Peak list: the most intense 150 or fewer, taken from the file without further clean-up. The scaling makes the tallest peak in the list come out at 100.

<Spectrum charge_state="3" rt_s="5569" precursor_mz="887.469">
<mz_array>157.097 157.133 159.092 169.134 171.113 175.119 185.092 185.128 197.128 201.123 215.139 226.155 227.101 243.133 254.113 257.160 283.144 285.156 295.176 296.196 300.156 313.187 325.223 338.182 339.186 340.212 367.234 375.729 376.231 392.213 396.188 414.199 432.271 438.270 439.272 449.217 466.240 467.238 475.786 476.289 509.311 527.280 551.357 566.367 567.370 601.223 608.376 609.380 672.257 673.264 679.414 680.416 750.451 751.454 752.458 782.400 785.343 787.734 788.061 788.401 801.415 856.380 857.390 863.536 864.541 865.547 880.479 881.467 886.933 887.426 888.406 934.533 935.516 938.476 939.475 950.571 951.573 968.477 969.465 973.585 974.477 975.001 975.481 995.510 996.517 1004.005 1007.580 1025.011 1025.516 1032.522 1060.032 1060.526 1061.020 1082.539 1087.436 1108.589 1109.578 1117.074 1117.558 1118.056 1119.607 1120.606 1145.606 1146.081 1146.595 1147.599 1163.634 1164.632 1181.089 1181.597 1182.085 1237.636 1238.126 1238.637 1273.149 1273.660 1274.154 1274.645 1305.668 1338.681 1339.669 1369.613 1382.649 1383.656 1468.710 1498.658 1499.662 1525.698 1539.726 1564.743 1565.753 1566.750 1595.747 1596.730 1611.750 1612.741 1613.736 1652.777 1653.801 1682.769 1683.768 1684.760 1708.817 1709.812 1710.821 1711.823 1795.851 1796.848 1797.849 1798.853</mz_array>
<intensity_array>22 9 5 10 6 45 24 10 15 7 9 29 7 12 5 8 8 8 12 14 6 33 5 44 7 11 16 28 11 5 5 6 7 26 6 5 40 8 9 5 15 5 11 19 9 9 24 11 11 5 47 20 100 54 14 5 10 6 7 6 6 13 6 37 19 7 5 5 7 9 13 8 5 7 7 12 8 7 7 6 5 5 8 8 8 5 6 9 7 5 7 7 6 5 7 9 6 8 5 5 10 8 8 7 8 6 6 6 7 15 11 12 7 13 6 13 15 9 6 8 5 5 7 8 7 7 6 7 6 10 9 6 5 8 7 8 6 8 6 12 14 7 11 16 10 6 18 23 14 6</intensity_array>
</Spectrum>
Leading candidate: SPKPVVAAISGSCLGGGLELAIACQYR
Reliability: 90%
Also possible: -
Elemental formula: C116H194N32O35S2 | Theoretical neutral mass: 2659.3826 Da | Neutral mass: 2659.385 Da | Order taken from the database: S1-P2, P4-V5, S12-C24
Ions assigned:
b8: 750.451
b8 isotope: 751.454
b7: 679.414
y1: 175.119
y2: 338.182
y3: 466.240
b9: 863.536
b3: 313.187
internal PK: 226.155
b8 2+: 375.729
internal PVVAA: 438.270
b6: 608.376
b2: 185.092
b3 2+: 157.097
b7 isotope: 680.416
b9 isotope: 864.541
internal PVVA: 367.234
internal PV: 197.128
b5: 509.311
internal PVV: 296.196
b8 2nd isotope: 752.458
internal LE: 243.133
b3-H2O: 295.176
b10: 950.571
b7 2+: 340.212
b6 isotope: 609.380
b8 2+ isotope: 376.231
internal PVVAAI: 551.357
internal PV-CO: 169.134
internal AI: 185.128
internal LE-CO: 215.139
internal AI-CO: 157.133
b10 2+: 475.786
y23-H2O 2+: 1117.074
b10 isotope: 951.573
internal LGGG: 285.156
y2 isotope: 339.186
b9 2nd isotope: 865.547
internal IS: 201.123
b9 2+: 432.271
b11: 1007.580
internal GLE: 300.156
internal VA: 171.113
internal PVVAA isotope: 439.272
y16: 1653.801
precursor-H2O 3+: 881.467
internal KPV: 325.223
y3-NH3: 449.217
b10 2+ isotope: 476.289

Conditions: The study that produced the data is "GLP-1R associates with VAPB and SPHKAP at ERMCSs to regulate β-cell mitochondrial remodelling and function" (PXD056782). Organism of origin: Rattus norvegicus. Conditions of this sample: material: beta cell line (insulinoma cells); extract: anti-FLAG co-immunoprecipitate, on-bead tryptic digest. Cleavage enzyme: trypsin. Setup: Q Exactive, HCD.